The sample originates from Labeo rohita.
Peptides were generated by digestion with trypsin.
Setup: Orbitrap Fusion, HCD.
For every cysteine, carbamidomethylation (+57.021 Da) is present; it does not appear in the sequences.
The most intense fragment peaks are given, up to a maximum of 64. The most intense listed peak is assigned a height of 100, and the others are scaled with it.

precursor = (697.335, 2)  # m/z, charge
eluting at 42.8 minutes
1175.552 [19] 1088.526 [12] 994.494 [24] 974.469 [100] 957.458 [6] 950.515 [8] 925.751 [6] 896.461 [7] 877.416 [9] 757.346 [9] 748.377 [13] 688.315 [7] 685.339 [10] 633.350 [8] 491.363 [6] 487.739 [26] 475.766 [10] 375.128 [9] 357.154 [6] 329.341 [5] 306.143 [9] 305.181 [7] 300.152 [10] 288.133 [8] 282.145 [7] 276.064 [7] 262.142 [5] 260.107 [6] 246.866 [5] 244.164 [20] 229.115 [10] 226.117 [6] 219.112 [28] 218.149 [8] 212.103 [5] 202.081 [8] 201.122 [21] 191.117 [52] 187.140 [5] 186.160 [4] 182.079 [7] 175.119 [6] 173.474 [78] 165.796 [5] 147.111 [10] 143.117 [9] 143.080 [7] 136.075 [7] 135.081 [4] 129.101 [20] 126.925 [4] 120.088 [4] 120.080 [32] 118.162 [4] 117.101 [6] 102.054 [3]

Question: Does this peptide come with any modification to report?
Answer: No, none to report.

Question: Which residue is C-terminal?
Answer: Lysine, i.e. K.

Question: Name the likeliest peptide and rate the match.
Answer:
#1 AFSNPEDTNLSAK - 0.99

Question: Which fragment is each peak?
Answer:
* 974.469 = y9
* 191.117 = a2
* 120.080 = immonium F
* 219.112 = b2
* 487.739 = y9^2+
* 201.122 = y2-17
* 129.101 = y1-18
* 1175.552 = y11
* 748.377 = y7
* 1088.526 = y10
* 147.111 = y1
* 306.143 = b3
* 877.416 = y8
* 288.133 = b3-18
* 218.149 = y2
* 633.350 = y6
* 202.081 = int. SN
* 688.315 = precursor-18^2+
* 305.181 = y3
* 957.458 = y9-17
* 212.103 = int. NP
* 102.054 = immonium E